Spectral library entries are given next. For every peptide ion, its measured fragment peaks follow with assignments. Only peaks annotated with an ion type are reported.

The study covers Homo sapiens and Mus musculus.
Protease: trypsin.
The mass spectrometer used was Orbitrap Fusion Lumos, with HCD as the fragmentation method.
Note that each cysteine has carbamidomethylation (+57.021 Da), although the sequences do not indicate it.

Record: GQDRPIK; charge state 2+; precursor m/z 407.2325
628.378 / 999 "y(5)"
639.358 / 977 "a(6)"
147.113 / 703 "y(1)"
667.353 / 678 "b(6)"
457.216 / 402 "b(4)"
513.351 / 344 "y(4)"
186.087 / 288 "b(2)"
169.061 / 248 "b(2)-NH3"
370.209 / 195 "y(6)-NH3^2"
650.326 / 165 "b(6)-NH3"
357.250 / 157 "y(3)"
398.720 / 155 "p-NH3^2"
739.409 / 130 "y(6)-NH3"
277.638 / 129 "b(5)^2"
610.367 / 124 "y(5)-H2O"
611.353 / 119 "y(5)-NH3"
554.268 / 111 "b(5)"
369.717 / 108 "y(6)-H2O^2"
378.722 / 104 "y(6)^2"
272.136 / 73 "int. DR"
284.088 / 66 "b(3)-NH3"
257.179 / 60 "y(4)^2"
Confidence: 99%

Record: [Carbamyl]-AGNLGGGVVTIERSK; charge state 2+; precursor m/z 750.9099
1102.621 / 999 "y(11)"
286.115 / 378 "b(3)"
832.489 / 355 "y(7)"
1045.600 / 316 "y(10)"
733.420 / 278 "y(6)"
742.398 / 239 "p-NH3^2"
693.889 / 238 "y(14)^2"
399.199 / 215 "b(4)"
988.578 / 151 "y(9)"
1215.704 / 150 "y(12)"
551.815 / 116 "y(11)^2"
608.357 / 107 "y(12)^2"
519.289 / 102 "y(4)"
632.373 / 88 "y(5)"
931.558 / 85 "y(8)"
741.904 / 74 "p-H2O^2"
570.264 / 73 "b(7)"
390.247 / 68 "y(3)"
456.221 / 61 "b(5)"
172.072 / 59 "b(2)"
669.333 / 57 "b(8)"
665.378 / 57 "y(13)^2"
439.194 / 47 "b(5)-NH3"
371.204 / 46 "a(4)"
258.120 / 36 "a(3)"
553.237 / 36 "b(7)-NH3"
1085.599 / 35 "y(11)-NH3"
Confidence: 85%

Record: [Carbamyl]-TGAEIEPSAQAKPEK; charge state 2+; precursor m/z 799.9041
955.521 / 999 "y(9)"
402.162 / 512 "b(4)"
1084.563 / 423 "y(10)"
273.120 / 266 "b(3)"
373.209 / 218 "y(3)"
1197.647 / 215 "y(11)"
583.321 / 168 "int. PSAQAK"
515.247 / 149 "b(5)"
184.072 / 147 "b(2)-H2O"
1066.552 / 97 "y(10)-H2O"
1326.688 / 96 "y(12)"
258.109 / 94 "int. GAE"
455.225 / 83 "int. PSAQA"
478.265 / 76 "y(9)^2"
501.304 / 63 "y(4)"
384.188 / 57 "int. PSAQ"
202.082 / 56 "b(2)"
727.879 / 47 "y(14)^2"
245.125 / 42 "a(3)"
572.341 / 41 "y(5)"
201.087 / 41 "int. AE"
858.468 / 37 "y(8)"
791.393 / 37 "p-NH3^2"
533.781 / 36 "y(10)-H2O^2"
644.290 / 33 "b(6)"
243.134 / 33 "int. EI"
371.193 / 33 "int. GAEI"
937.510 / 31 "y(9)-H2O"
771.437 / 31 "y(7)"
Confidence: 90%

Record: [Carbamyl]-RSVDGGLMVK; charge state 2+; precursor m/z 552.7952
859.409 / 999 "b(8)"
544.283 / 815 "p-NH3^2"
728.369 / 791 "b(7)"
958.477 / 385 "b(9)"
147.113 / 329 "y(1)"
246.182 / 283 "y(2)"
930.482 / 252 "a(9)"
501.242 / 230 "b(4)"
831.415 / 199 "a(8)"
615.285 / 197 "b(6)"
842.383 / 189 "b(8)-NH3"
604.349 / 176 "y(6)"
941.451 / 117 "b(9)-NH3"
700.374 / 103 "a(7)"
711.343 / 99 "b(7)-NH3"
377.222 / 93 "y(3)"
905.476 / 70 "y(9)"
719.376 / 49 "y(7)"
543.791 / 48 "p-H2O^2"
484.216 / 40 "b(4)-NH3"
364.688 / 37 "b(7)^2"
228.171 / 37 "y(2)-H2O"
200.114 / 29 "b(1)"
Confidence: 90%